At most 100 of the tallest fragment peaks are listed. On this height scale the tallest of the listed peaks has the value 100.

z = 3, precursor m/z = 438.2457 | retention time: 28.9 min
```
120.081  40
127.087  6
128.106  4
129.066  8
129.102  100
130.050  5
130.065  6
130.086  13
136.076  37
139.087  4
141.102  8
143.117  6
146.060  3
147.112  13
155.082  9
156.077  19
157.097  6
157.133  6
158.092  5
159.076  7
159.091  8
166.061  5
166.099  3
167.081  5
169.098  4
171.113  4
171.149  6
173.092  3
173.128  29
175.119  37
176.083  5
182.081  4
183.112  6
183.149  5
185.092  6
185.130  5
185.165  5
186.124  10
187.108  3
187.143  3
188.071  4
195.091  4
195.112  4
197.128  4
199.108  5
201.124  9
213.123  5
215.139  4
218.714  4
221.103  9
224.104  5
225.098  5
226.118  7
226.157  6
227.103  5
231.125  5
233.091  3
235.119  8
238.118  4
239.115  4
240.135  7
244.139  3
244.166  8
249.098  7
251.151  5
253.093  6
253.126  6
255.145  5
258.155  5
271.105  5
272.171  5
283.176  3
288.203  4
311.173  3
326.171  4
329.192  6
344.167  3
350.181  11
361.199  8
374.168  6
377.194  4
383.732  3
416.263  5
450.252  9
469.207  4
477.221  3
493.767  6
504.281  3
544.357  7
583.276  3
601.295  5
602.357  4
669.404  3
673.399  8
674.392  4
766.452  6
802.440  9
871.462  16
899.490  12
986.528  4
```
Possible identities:
* AGVVSPEEKQLR, probability 90%
Formula: C56H97N17O19; Precursor error: +0.5 ppm; Cleavages seen: 9 of 11; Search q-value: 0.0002
Ion assignments: 129.07 (b2) | 158.09 (y1-NH3) | 175.12 (y1) | 288.20 (y2) | 416.26 (y3) | 450.25 (y7++) | 493.77 (y8++) | 544.36 (y4) | 673.40 (y5) | 802.44 (y6) | 899.49 (y7) | 986.53 (y8)

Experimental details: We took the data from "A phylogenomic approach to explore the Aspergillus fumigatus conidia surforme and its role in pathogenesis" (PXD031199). Proteins were subjected to digestion with trypsin. Acquired on Q Exactive HF.